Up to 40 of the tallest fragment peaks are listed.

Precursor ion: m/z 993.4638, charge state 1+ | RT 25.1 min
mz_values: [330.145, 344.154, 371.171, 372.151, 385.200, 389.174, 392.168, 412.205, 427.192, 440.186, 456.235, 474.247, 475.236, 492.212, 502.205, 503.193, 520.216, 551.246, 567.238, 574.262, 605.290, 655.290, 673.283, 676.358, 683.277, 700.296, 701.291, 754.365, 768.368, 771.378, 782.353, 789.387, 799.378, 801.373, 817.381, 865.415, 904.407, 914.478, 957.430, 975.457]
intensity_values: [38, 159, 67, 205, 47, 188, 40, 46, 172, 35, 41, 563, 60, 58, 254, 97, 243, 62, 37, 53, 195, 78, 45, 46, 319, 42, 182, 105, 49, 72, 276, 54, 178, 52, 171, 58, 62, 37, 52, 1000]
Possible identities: {"QPYMPTVSA": "near certain, 99%"}
Calculated monoisotopic mass: 992.4637 Da
Error: -7.2 ppm
Matched intensity: 63%
Bonds covered: 6 of 8
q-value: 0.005
Neutral mass: 992.457 Da
Stretches of unproven order: P5-V7
What each peak is: 330.15 internal-MPT, 385.20 internal-PTVS, 389.17 b3, 456.24 y5-H2O, 474.25 y5, 502.21 b4-H2O, 503.19 b4-NH3, 520.22 b4, 605.29 y6, 700.30 b6-H2O, 701.29 b6-NH3, 768.37 y7, 789.39 a7, 799.38 b7-H2O, 817.38 b7, 865.42 y8, 904.41 b8, 975.46 precursor-H2O

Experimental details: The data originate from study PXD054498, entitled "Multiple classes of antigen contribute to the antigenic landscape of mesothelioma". Species: Homo sapiens. The sample: material: pleural effusion cells; clinical group: epithelioid malignant pleural mesothelioma; extract: HLA class I peptides (W6/32 immunoprecipitation). Keep in mind that nobody digested this sample with a protease before measuring it. Instrument used: Bruker Daltonics timsTOF series.